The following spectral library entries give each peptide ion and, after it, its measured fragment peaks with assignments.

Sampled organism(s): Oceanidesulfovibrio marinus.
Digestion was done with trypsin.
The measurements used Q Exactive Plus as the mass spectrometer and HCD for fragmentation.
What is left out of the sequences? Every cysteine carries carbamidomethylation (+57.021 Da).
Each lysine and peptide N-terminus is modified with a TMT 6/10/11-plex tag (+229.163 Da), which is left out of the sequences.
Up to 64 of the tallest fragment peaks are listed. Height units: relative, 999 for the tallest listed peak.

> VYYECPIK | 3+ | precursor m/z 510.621
102.055	233	imm(E)
110.071	423	?
116.017	74	?
120.081	180	?
133.043	561	imm(C(cam))
133.061	65	?
136.076	335	imm(Y)
155.118	97	?
175.119	204	?
183.113	143	?
183.149	246	PI-CO internal
193.097	165	?
199.144	68	?
211.107	185	?
211.143	54	PI internal
220.700	53	?
227.139	87	?
230.170	224	cleaved tag
248.180	55	?
248.653	61	?
293.709	336	y3^2+
298.175	100	?
301.243	58	a1
306.181	58	?
307.155	72	?
312.177	245	?
324.191	74	?
329.238	239	b1
348.711	104	?
359.239	71	?
376.275	999	y1
395.228	141	?
460.287	207	?
476.246	59	?
489.359	357	y2
492.301	438	b2
494.297	61	?
498.241	67	?
519.787	93	?
559.356	159	?
565.815	179	?
569.320	73	?
586.411	803	y3
602.335	62	?
602.839	73	?
604.840	95	?
608.339	60	?
613.261	113	?
621.345	114	?
627.370	82	a3
639.347	61	?
649.344	78	?
655.364	418	b3
692.381	265	?
696.414	169	?
726.352	82	?
756.413	86	a4
784.407	508	b4
805.466	73	?
811.443	138	?
916.443	66	a5
924.525	54	?
944.438	105	b5
1038.567	83	?
Estimated confidence: almost certain, 99%

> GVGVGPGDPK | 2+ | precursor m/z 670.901
110.072	62	?
136.075	34	?
156.077	18	?
167.055	24	?
175.119	90	?
176.160	29	?
183.149	24	?
211.144	32	?
221.287	21	?
221.300	25	?
227.102	53	?
229.166	24	?
230.170	286	cleaved tag
232.140	25	?
248.180	68	?
255.097	35	?
273.212	21	?
287.191	38	b1
301.243	22	?
328.150	37	?
329.239	24	?
338.133	19	?
338.181	73	?
342.176	18	?
356.144	54	?
358.264	37	a2
359.028	30	?
360.027	37	?
361.025	52	?
371.221	26	?
376.275	89	y1
386.259	80	b2
443.280	50	b3
472.324	54	?
473.328	999	y2
514.354	41	a4
542.350	121	b4
551.255	42	?
580.309	24	?
599.370	62	b5
630.317	23	?
638.389	18	?
638.871	60	?
639.323	55	?
649.993	18	?
652.375	21	?
654.375	23	?
661.329	18	?
661.886	27	?
718.374	18	?
742.430	29	y5
794.445	43	?
799.452	44	y6
831.379	50	?
867.469	21	?
868.472	537	b8
922.498	49	?
955.540	23	y8
1023.547	24	?
1181.518	26	?
1182.537	23	?
1182.678	56	?
1184.652	28	?
1185.677	32	?
Estimated confidence: almost certain, 99%